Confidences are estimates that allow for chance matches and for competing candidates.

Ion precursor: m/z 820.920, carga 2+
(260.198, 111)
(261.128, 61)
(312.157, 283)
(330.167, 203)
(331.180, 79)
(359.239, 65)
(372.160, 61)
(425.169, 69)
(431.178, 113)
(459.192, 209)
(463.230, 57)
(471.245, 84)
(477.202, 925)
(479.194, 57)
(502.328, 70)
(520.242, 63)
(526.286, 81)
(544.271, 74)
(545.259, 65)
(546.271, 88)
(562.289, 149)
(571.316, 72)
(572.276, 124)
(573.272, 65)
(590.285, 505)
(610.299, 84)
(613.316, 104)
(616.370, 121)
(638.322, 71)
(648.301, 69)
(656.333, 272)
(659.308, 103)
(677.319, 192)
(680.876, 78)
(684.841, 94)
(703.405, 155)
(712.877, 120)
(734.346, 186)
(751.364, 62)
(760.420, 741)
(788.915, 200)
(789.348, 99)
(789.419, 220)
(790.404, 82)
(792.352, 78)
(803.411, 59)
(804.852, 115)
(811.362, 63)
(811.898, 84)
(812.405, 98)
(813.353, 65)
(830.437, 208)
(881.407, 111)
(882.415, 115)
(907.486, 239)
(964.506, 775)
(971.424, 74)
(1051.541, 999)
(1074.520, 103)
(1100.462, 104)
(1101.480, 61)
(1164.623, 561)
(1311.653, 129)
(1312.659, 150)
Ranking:
1) DTLM[+15.9949]LSGFGSNEILK (0.99)
Elemental formula: C71H117N17O25S
Calculated monoisotopic mass: 1639.8127 Da
Explained intensity: 77%
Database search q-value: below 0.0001
From protein: TBC1 domain family member 17 (TBC1D17, Q9HA65)
Position in protein: 539-553
Organism: Homo sapiens
Measured neutral mass: 1639.825 Da
Residues the ladder does not order: D1-T2, E12-I13, L14-K15
Assigned peaks:
(260.198, 111) y2
(261.128, 61) int(LM[+15.9949])
(312.157, 283) b3-H2O
(330.167, 203) b3
(331.180, 79) unknown
(359.239, 65) unknown
(372.160, 61) unknown
(425.169, 69) unknown
(431.178, 113) unknown
(459.192, 209) b4-H2O
(463.230, 57) unknown
(471.245, 84) unknown
(477.202, 925) b4
(479.194, 57) unknown
(502.328, 70) y4
(520.242, 63) unknown
(526.286, 81) b5-CH4SO
(544.271, 74) unknown
(545.259, 65) unknown
(546.271, 88) unknown
(562.289, 149) a5
(571.316, 72) unknown
(572.276, 124) b5-H2O
(573.272, 65) unknown
(590.285, 505) b5
(610.299, 84) unknown
(613.316, 104) b6-CH4SO
(616.370, 121) y5
(638.322, 71) unknown
(648.301, 69) unknown
(656.333, 272) y12++
(659.308, 103) b6-H2O
(677.319, 192) b6
(680.876, 78) y13-CH4SO++
(684.841, 94) unknown
(703.405, 155) y6
(712.877, 120) y13++
(734.346, 186) b7
(751.364, 62) unknown
(760.420, 741) y7
(788.915, 200) p-CH4SO++
(789.348, 99) unknown
(789.419, 220) p-CH4SO++ 13C
(790.404, 82) unknown
(792.352, 78) unknown
(803.411, 59) unknown
(804.852, 115) unknown
(811.362, 63) unknown
(811.898, 84) p-H2O++
(812.405, 98) p-NH3++
(813.353, 65) unknown
(830.437, 208) unknown
(881.407, 111) b8
(882.415, 115) b8 13C
(907.486, 239) y8
(964.506, 775) y9
(971.424, 74) unknown
(1051.541, 999) y10
(1074.520, 103) unknown
(1100.462, 104) unknown
(1101.480, 61) unknown
(1164.623, 561) y11
(1311.653, 129) y12
(1312.659, 150) y12 13C

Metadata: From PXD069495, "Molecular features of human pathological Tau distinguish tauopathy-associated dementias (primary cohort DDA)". Sample species: Homo sapiens. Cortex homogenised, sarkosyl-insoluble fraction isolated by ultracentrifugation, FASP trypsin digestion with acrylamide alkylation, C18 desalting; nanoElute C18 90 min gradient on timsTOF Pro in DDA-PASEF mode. Digestion enzyme: trypsin. Run on timsTOF Pro.